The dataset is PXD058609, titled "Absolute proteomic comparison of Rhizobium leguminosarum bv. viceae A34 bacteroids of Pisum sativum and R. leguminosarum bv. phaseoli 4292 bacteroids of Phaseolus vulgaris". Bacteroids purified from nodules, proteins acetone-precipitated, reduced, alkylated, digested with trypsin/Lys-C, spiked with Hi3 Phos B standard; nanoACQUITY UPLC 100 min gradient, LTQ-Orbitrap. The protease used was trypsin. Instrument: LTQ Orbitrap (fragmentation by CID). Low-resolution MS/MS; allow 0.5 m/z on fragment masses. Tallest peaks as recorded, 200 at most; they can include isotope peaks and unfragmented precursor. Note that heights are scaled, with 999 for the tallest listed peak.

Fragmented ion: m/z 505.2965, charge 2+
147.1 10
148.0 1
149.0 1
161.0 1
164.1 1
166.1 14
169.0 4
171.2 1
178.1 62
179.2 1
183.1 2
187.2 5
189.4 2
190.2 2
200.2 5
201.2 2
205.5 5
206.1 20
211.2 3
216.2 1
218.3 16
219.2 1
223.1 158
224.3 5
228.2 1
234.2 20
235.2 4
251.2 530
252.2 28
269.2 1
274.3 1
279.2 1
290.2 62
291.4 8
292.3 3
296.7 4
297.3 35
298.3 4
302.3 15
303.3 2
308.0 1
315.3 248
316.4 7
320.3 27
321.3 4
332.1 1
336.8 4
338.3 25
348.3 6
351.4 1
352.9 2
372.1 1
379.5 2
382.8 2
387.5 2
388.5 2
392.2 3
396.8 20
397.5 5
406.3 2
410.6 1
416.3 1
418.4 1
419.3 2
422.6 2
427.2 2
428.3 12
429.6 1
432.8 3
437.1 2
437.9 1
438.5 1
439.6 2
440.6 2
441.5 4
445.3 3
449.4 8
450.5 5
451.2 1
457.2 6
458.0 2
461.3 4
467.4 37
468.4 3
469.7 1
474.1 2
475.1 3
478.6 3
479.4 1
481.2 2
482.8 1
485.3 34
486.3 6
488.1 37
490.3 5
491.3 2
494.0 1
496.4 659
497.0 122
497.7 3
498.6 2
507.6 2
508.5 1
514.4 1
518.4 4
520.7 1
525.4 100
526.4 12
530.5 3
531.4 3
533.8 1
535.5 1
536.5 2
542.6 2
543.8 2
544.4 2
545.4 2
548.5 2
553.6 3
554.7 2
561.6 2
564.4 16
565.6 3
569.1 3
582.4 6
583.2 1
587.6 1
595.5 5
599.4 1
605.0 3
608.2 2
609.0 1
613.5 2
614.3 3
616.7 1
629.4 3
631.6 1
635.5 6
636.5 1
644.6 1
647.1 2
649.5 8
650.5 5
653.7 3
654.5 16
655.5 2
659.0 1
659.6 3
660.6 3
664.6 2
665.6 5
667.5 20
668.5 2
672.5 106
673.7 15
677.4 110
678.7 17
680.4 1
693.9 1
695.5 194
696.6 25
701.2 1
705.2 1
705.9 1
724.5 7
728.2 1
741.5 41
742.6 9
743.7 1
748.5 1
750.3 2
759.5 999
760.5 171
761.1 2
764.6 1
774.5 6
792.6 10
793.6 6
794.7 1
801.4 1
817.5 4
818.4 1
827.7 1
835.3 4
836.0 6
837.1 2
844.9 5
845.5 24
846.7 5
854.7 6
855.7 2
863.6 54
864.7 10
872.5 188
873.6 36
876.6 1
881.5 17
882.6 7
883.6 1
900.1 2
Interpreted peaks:
mz,ion
223.1,a2
251.2,b2
297.3,y3-H2O
315.3,y3
320.3,b3-H2O
338.3,b3
467.4,b4-H2O
468.4,b4-H2O iso1
485.3,b4
486.3,b4 iso1
496.4,precursor-H2O(2+)
525.4,y5
526.4,y5 iso1
672.5,y6
673.7,y6 iso1
677.4,b6-H2O
695.5,b6
696.6,b6 iso1
741.5,y7-H2O
742.6,y7-H2O iso1
759.5,y7
760.5,y7 iso1
845.5,b8-H2O
846.7,b8-H2O iso1
863.6,b8
864.7,b8 iso1
872.5,y8
873.6,y8 iso1
Likeliest peptide: HLSFPLPAK, probability 0.99
PTMs: none | Elemental formula: C49H76N12O11 | Calculated monoisotopic mass: 1008.5757 Da | Precursor error: +2.8 ppm | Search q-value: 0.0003 | Residues the ladder does not order: P5-L6, P7-A8